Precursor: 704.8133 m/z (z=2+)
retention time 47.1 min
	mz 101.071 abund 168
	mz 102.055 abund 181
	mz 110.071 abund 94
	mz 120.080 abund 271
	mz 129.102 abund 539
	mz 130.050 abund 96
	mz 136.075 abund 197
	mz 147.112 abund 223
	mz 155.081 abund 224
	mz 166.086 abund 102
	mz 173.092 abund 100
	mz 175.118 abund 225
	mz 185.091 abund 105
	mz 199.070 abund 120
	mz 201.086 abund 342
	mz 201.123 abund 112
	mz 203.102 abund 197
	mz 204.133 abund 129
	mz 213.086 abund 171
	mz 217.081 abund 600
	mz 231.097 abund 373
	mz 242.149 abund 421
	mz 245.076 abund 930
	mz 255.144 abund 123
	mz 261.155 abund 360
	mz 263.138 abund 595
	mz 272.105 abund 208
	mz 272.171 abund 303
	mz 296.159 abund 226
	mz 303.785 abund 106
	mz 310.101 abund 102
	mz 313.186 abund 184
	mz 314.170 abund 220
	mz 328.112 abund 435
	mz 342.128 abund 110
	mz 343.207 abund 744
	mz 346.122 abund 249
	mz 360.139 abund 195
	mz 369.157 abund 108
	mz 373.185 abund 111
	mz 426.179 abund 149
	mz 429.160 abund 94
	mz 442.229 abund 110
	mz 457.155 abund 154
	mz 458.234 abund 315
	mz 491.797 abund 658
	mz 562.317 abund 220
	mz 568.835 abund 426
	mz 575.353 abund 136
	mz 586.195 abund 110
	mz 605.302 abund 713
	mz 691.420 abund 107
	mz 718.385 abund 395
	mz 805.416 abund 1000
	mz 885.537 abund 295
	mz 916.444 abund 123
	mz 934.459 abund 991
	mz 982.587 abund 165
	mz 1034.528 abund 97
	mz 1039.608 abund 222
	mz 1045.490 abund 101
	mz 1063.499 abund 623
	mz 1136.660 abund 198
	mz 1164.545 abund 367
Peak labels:
* 805.416 = y_7
* 934.459 = y_8
* 245.076 = b_2
* 343.207 = y_3
* 605.302 = y_5
* 1063.499 = y_9
* 217.081 = a_2
* 328.112 = b_3-H2O
* 718.385 = y_6
* 231.097 = int(ET)
* 1164.545 = y_10
* 458.234 = y_4
* 272.171 = y_2
* 120.080 = imm F
* 346.122 = b_3
* 175.118 = y_1
* 203.102 = int(ET-CO)
* 360.139 = int(ETE)
* 102.055 = imm E
* 213.086 = int(ET-H2O)
* 457.155 = b_4-H2O
* 255.144 = y_2-NH3
* 916.444 = y_8-H2O
* 201.123 = int(SL)
* 586.195 = b_5-H2O
* 342.128 = int(ETE-H2O)
* 1045.490 = y_9-H2O
Candidate: DETEESLFDAPR
Assignment confidence: near certain
Runners-up: n/a
PTMs: none
Molecular formula: C59H89N15O25
Explained intensity: 56%
Bond coverage: 10 of 11
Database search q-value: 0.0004
Source protein: Uncharacterized protein LOC116292753 (LOC116292753, A0A6P8HTF3)
Location: 114-125
Stretches of unproven order: D1-E2

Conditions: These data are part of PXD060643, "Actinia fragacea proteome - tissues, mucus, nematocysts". The analysed material came from Actinia fragacea. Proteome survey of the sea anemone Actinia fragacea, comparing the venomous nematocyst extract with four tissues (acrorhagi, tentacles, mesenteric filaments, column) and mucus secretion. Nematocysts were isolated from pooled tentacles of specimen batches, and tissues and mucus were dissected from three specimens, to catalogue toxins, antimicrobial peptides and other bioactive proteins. Sample conditions: extract: SDT buffer protein extract, trypsin digest. Protease for the digest: trypsin. The instrument in this experiment was Q Exactive HF; ions were fragmented by HCD.